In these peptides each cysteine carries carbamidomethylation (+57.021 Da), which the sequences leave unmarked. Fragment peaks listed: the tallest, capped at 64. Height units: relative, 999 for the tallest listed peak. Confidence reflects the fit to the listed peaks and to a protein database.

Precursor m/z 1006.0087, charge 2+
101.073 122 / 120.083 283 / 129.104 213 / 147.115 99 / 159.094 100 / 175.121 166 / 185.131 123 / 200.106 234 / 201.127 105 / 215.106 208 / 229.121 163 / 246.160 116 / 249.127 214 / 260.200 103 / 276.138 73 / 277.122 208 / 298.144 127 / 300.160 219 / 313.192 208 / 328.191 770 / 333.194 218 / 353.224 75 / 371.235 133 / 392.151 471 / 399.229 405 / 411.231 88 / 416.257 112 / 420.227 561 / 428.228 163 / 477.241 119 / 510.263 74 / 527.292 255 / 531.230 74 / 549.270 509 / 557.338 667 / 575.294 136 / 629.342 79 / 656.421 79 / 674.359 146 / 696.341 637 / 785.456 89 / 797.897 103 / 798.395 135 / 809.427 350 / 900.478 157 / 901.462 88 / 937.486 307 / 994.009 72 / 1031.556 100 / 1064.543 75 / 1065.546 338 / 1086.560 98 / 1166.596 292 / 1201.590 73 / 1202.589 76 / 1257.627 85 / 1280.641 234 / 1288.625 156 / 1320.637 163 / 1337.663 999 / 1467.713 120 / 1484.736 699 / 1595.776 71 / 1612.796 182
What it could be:
- VDLAQFGNTQQLFESSAR | 0.99
Mass error: +11.0 ppm | Bonds covered: 16 of 17 | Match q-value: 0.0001 | Stretches of unproven order: V1-D2
Fragment ions: 101.073 -> Imm-Q; 120.083 -> Imm-F; 175.121 -> y1; 185.131 -> LA internal; 200.106 -> AQ internal; 201.127 -> DL-CO internal; 215.106 -> b2; 229.121 -> DL internal; 246.160 -> y2; 249.127 -> FE-CO internal; 276.138 -> QF internal; 277.122 -> FE internal; 300.160 -> DLA internal; 313.192 -> LAQ internal; 328.191 -> b3; 333.194 -> y3; 371.235 -> a4; 399.229 -> b4; 420.227 -> y4; 477.241 -> LFES internal; 510.263 -> b5-NH3; 527.292 -> b5; 549.270 -> y5; 575.294 -> y10-NH3(2+); 674.359 -> b6; 696.341 -> y6; 797.897 -> y14-H2O(2+); 798.395 -> y14-NH3(2+); 809.427 -> y7; 937.486 -> y8; 1065.546 -> y9; 1166.596 -> y10; 1202.589 -> b11; 1280.641 -> y11; 1320.637 -> y12-NH3; 1337.663 -> y12; 1467.713 -> y13-NH3; 1484.736 -> y13; 1595.776 -> y14-NH3; 1612.796 -> y14

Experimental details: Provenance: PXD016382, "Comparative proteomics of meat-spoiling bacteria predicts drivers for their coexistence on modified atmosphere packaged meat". The sample: material: bacterial cells; medium: meat simulation medium; time: exponential growth phase. The enzyme used for digestion was trypsin. Mass spectrometer: Q Exactive HF-X. Fragmentation method: HCD.